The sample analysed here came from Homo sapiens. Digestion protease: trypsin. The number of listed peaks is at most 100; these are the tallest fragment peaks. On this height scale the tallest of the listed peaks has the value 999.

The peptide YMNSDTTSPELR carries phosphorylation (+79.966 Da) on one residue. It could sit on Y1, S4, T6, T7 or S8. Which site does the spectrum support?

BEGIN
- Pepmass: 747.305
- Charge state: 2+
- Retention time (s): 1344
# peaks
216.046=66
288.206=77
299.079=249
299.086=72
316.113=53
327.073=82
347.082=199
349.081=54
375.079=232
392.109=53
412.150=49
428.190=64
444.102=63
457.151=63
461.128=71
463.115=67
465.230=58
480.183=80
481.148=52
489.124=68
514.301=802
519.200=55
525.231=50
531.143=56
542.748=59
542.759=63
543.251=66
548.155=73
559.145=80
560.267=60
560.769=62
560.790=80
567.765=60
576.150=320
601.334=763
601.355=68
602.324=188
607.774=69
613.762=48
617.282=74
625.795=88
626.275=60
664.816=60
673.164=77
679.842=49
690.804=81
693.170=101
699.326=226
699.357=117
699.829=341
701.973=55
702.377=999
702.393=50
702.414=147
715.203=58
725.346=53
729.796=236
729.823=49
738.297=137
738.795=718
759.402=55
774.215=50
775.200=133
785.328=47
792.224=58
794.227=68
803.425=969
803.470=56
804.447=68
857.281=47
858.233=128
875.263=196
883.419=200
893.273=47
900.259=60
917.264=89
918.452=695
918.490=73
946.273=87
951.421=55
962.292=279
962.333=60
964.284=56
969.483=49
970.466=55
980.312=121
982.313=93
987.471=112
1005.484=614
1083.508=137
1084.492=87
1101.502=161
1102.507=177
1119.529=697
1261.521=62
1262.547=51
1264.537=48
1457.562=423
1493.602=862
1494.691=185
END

The modification is located at Y1, i.e. Y[Phospho]MNSDTTSPELR. Y1 fits b2+ at 375.079, y9+ at 1005.484 and y10+ at 1119.529; the alternative, S4, fails to. Judged by y7+ at 803.425, y8+ at 918.452 and y10+ at 1119.529, the fit is to Y1 and not to T6. y6+ at 702.377, y7+ at 803.425 and y10+ at 1119.529 can be matched with the modification on Y1, but not with it on T7.

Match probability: 99%
Annotated peaks:
- 702.38: y6+
- 803.43: y7+
- 1493.60: precursor+
- 514.30: y4+
- 601.33: y5+
- 738.80: precursor-NH3++
- 1119.53: y10+
- 918.45: y8+
- 1005.48: y9+
- 576.15: b4+
- 962.29: b8-H2O+
- 375.08: b2+
- 347.08: a2+
- 875.26: b7-H2O+
- 1102.51: y10-NH3+
- 1101.50: y10-H2O+
- 738.30: precursor-H2O++
- 775.20: b6-NH3+
- 980.31: b8+
- 987.47: y9-H2O+
- 625.80: y11++
- 288.21: y2+
- 673.16: b5-H2O+
- 617.28: y11-NH3++
- 548.16: a4+
- 461.13: a3+
- 489.12: b3+
- 216.05: a1+
- 560.77: y10++ isotope
- 560.27: y10++
- 792.22: b6+
- 774.22: b6-H2O+
- 893.27: b7+